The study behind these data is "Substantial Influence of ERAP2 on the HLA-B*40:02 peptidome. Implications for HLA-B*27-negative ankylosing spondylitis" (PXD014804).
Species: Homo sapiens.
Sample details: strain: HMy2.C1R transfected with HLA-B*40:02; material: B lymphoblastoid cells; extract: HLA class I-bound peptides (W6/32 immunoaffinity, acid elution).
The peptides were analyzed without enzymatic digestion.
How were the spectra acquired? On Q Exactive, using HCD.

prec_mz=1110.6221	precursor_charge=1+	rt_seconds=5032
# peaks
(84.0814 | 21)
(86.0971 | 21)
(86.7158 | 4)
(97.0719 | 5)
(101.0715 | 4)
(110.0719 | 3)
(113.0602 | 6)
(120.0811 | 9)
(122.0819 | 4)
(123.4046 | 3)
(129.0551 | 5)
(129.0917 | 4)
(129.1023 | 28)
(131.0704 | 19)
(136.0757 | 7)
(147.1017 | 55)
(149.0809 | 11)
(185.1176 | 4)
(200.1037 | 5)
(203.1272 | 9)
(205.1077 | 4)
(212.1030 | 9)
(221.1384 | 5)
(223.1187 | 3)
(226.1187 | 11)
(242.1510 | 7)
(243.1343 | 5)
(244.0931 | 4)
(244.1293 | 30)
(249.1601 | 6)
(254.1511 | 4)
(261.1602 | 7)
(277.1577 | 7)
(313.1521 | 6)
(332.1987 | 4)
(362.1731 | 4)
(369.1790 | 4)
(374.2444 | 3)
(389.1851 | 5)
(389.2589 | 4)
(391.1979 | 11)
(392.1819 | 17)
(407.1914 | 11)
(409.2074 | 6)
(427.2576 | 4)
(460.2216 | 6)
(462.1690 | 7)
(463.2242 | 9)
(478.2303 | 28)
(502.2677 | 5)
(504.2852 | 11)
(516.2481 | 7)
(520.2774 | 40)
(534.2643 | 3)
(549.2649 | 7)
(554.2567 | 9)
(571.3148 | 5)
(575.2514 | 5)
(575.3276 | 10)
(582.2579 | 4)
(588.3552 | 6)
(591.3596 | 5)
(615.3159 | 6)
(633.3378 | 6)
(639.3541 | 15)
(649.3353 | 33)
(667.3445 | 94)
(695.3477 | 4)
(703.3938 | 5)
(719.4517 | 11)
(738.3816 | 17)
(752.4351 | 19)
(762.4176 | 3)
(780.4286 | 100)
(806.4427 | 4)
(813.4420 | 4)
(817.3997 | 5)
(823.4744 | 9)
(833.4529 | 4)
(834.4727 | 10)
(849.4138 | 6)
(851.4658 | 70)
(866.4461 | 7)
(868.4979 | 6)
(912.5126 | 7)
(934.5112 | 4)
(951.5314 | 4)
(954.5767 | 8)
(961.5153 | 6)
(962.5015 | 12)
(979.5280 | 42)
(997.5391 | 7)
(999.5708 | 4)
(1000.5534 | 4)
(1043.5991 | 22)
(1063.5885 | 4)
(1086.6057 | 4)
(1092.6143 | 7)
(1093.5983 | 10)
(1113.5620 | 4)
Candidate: IYDKFIAQL
Confidence in the match: 99%
PTMs: none; Precursor mass error: +2.5 ppm; Bond coverage: 8 of 8; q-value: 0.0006; From protein: Polyamine-modulated factor 1 (PMF1, Q6P1K2); Taxon: Homo sapiens; Neutral mass: 1109.615 Da; Order not shown by the fragments: none
Interpreted peaks:
591.3596 y5
719.4517 y6
834.4727 y7
997.5391 y8
277.1577 b2
392.1819 b3
520.2774 b4
667.3445 b5
780.4286 b6
851.4658 b7
979.5280 b8
242.1510 y2-H2O
427.2576 y4-NH3
502.2677 b4-H2O
649.3353 b5-H2O
762.4176 b6-H2O
833.4529 b7-H2O
961.5153 b8-H2O
962.5015 b8-NH3
249.1601 a2
639.3541 a5
752.4351 a6
823.4744 a7
951.5314 a8
1092.6143 precursor-H2O
1093.5983 precursor-NH3
200.1037 int. AQ
244.1293 int. DK
261.1602 int. FI
332.1987 int. FIA
391.1979 int. DKF
407.1914 int. YDK
504.2852 int. DKFI
84.0814 imm. K-NH3
86.0971 imm. L/I
101.0715 imm. Q
120.0811 imm. F
136.0757 imm. Y